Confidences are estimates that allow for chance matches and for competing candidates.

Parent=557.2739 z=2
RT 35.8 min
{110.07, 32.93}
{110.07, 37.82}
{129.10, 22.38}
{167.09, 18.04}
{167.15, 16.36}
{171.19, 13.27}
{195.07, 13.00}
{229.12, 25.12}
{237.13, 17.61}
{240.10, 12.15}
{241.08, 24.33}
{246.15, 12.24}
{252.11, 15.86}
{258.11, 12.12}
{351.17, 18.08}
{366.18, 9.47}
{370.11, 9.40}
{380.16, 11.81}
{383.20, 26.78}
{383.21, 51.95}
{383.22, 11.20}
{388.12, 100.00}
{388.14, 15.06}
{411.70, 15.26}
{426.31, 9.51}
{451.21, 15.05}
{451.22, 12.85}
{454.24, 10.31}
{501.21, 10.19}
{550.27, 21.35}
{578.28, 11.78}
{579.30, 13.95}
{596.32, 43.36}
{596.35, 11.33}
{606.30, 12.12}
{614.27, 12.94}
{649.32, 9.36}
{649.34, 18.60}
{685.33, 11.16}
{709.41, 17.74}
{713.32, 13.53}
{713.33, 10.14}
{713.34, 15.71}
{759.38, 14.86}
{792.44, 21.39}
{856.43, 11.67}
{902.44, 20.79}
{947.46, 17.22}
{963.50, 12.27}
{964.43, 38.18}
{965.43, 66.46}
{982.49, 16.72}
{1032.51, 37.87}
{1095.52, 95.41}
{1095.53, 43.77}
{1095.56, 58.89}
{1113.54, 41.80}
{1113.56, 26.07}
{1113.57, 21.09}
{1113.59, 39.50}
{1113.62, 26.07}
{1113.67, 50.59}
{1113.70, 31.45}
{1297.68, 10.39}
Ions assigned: 110.07 Imm-H, 229.12 y2-NH3, 240.10 b2-H2O, 241.08 b2-NH3, 246.15 y2, 258.11 b2, 366.18 y3-NH3, 383.21 y3, 388.12 b3-NH3, 501.21 b4-NH3, 579.30 y5-NH3, 596.32 y5, 614.27 b5-H2O, 709.41 y6, 713.33 b6-H2O, 792.44 y7-CH4SO, 856.43 y7, 964.43 b8-H2O, 965.43 b8-NH3, 1113.54 precursor
Peptide: QEM(+15.99)LNVHNL
How sure: 99%
Formula: C46H76N14O16S | Calculated monoisotopic mass: 1112.5284 Da | Mass error: +4.3 ppm | Intensity explained: 37% | Bonds covered: 5 of 8 | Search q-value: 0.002 | Protein match: Dolichyl pyrophosphate Glc1Man9GlcNAc2 alpha-1,3-glucosyltransferase (ALG8, Q9BVK2) | Residues: 87-95

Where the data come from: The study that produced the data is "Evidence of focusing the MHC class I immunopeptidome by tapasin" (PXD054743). Source organism: Homo sapiens. Experimental condition: strain: LCL 721.220; material: B-lymphoblast cell line; genotype: HLA-B*44:02 with tapasin; extract: MHC class I immunoaffinity purified peptides, acid eluted; fraction: 7. Which protease was used? None; the peptides were measured undigested. Note that the instrument was TripleTOF 5600.